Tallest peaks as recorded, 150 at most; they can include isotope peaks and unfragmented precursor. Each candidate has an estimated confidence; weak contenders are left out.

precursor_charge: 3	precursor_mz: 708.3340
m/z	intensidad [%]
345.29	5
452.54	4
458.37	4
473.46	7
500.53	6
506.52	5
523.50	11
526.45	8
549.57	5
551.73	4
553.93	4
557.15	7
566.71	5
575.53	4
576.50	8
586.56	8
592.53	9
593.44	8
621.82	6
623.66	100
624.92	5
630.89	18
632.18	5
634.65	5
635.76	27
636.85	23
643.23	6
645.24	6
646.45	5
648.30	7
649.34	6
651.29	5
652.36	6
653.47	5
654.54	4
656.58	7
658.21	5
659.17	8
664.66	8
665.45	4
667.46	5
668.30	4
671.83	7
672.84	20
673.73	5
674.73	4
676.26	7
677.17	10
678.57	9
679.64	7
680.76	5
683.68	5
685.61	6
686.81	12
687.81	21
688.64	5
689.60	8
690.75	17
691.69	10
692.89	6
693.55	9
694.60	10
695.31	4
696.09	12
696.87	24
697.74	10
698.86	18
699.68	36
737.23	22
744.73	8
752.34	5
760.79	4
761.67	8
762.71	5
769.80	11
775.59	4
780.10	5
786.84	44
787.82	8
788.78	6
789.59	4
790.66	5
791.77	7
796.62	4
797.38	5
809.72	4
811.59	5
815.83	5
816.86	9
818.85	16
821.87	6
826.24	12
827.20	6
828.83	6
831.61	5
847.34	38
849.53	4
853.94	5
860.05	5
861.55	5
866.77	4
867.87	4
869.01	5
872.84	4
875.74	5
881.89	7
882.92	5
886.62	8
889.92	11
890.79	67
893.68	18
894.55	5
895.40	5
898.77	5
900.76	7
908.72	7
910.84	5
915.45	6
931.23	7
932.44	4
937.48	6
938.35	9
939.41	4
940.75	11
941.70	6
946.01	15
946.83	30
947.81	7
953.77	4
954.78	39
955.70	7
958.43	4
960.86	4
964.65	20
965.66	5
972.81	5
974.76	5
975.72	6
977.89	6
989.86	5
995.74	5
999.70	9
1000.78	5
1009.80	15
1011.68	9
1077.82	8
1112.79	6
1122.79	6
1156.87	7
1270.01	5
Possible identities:
- HLENGGDYLLAEM(ox)DGFLGR, 90%
Chemical formula: C92H139N25O31S
Monoisotopic mass: 2121.9790 Da
Precursor error: +0.6 ppm
Explained intensity: 7%
Protein: Thylakoid lumenal 17.9 kDa protein, chloroplastic (SELMODRAFT_405808, D8QZS1)
Residues: 102-120
Protein's organism: Selaginella moellendorffii
Order not fixed by the main ion series: H1-G5, G6-A11, E12-F16, G18-R19
Fragment ions: 345.29 (y(3)), 592.53 (b(11)++), 786.84 (y(14)++), 889.92 (b(16)++), 946.83 (b(17)++)

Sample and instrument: Species of origin: Selaginella moellendorffii. The sample was digested using trypsin. The instrument was Orbitrap Fusion Lumos. The fragment scans are low resolution (about ±0.5 m/z).